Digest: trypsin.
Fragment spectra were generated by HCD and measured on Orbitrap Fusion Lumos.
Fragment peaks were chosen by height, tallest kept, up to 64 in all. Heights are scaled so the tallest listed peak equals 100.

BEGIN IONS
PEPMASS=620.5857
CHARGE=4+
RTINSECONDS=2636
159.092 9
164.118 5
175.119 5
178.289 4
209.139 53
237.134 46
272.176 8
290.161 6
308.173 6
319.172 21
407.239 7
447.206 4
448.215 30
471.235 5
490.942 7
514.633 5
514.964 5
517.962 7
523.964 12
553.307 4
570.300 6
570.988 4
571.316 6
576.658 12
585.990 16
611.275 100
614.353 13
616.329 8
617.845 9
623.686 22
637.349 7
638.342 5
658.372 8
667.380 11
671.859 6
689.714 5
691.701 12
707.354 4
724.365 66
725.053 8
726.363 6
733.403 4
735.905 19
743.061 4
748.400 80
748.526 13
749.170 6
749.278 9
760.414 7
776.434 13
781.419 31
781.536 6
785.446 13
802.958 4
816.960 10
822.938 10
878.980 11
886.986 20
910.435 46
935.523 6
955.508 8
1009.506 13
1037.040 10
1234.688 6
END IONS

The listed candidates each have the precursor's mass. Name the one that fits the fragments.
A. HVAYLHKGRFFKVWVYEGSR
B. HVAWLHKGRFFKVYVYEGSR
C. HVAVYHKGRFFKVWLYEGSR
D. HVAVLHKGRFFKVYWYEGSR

C fits best.

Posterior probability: 0.99
Fragment matches: 611.275: y5, 748.400: y18 3+, 724.365: y6, 209.139: a2, 237.134: b2, 910.435: y7, 781.419: y19 3+, 448.215: y4, 623.686: b15 3+, 319.172: y3, 886.986: y14 2+, 735.905: b12 2+, 585.990: b14 3+, 776.434: b13-H2O 2+, 785.446: b13 2+, 1009.506: y8, 691.701: y16 3+, 523.964: b13 3+, 1037.040: y16 2+, 822.938: y13 2+, 159.092: imm. W, 955.508: y15 2+, 616.329: prec-NH3 4+, 637.349: y15 3+, 490.942: b12 3+, 407.239: b4, 290.161: b3-H2O, 570.300: b5, 671.859: b11 2+, 308.173: b3, 175.119: y1, 471.235: internal-AVYH, 447.206: y7-NH3 2+, 707.354: b6